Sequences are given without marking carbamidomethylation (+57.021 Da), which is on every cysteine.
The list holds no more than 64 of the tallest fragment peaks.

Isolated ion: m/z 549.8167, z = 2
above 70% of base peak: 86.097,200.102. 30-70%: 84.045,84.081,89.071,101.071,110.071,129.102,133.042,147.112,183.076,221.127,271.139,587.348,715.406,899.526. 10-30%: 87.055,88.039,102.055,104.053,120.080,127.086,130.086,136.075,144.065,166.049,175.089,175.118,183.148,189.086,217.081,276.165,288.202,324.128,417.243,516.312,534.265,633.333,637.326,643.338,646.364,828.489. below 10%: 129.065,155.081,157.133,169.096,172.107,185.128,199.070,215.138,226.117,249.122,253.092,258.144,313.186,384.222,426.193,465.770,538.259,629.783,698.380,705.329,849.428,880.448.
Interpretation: AQALQAVELR (prob. 99%)
PTMs: none; Elemental formula: C47H83N15O15; Theoretical neutral mass: 1097.6193 Da; Explained intensity: 47%; Backbone bonds with an ion: 8 of 9; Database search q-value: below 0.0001; From protein: Nucleoprotein TPR (TPR, A0A671WMD6); Protein positions: 1060-1069; Order not fixed by the main ion series: A1-Q2
Fragment matches: 86.097 -> imm(L/I), 200.102 -> b2, 899.526 -> y8, 271.139 -> b3, 715.406 -> y6, 183.076 -> b2-NH3, 84.045 -> imm(E-H2O), 587.348 -> y5, 101.071 -> imm(Q), 175.118 -> y1, 828.489 -> y7, 288.202 -> y2, 102.055 -> imm(E), 516.312 -> y4, 417.243 -> y3, 313.186 -> int QAL, 172.107 -> a2, 698.380 -> y6-NH3, 384.222 -> b4

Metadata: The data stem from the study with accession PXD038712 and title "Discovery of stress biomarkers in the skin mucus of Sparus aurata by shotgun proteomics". Sampled organism(s): Sparus aurata. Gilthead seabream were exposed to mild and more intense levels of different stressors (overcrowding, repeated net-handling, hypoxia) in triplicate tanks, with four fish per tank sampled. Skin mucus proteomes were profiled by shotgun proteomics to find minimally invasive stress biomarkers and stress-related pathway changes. Recorded for this sample: material: skin mucus; treatment: hypoxia. The sample was digested using trypsin. The instrument in this experiment was Q Exactive.